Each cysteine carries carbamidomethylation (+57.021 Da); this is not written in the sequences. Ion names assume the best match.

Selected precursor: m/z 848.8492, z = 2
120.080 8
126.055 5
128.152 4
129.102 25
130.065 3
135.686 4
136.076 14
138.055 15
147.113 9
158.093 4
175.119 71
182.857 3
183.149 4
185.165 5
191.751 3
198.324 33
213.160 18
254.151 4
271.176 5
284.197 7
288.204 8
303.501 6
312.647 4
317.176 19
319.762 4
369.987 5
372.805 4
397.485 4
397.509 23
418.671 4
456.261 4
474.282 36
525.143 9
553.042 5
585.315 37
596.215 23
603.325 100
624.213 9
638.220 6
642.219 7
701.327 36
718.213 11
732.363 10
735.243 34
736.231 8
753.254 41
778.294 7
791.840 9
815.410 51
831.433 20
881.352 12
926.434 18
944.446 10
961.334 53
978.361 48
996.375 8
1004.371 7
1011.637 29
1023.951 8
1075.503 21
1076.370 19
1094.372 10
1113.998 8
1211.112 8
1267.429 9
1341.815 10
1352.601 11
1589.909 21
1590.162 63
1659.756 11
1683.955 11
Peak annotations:
* 175.119 = y1
* 288.204 = y2
* 474.282 = y3
* 603.325 = y4
* 815.410 = y6
* 944.446 = y7
* 525.143 = b4
* 624.213 = b5
* 753.254 = b6
* 1094.372 = b9
* 158.093 = y1-NH3
* 271.176 = y2-NH3
* 585.315 = y4-H2O
* 701.327 = y5-NH3
* 926.434 = y7-H2O
* 735.243 = b6-H2O
* 736.231 = b6-NH3
* 961.334 = b8-H2O
* 1076.370 = b9-H2O
* 596.215 = a5
Candidate peptides:
  DGWQVEEPDEWLR + a calcium ion in place of two protons (+37.947 Da) (site open), 0.90
From protein: Alpha-1,4 glucan phosphorylase (A0A3Q0KNL7); Position in protein: 170-182; Species: Schistosoma mansoni

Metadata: The biological material was derived from Schistosoma mansoni. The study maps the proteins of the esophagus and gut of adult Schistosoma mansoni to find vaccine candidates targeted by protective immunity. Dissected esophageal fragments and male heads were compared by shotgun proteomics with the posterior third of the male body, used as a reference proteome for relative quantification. The sample: material: esophageal fragment; time: adult, 45 days after mouse infection. Cleavage enzyme: trypsin.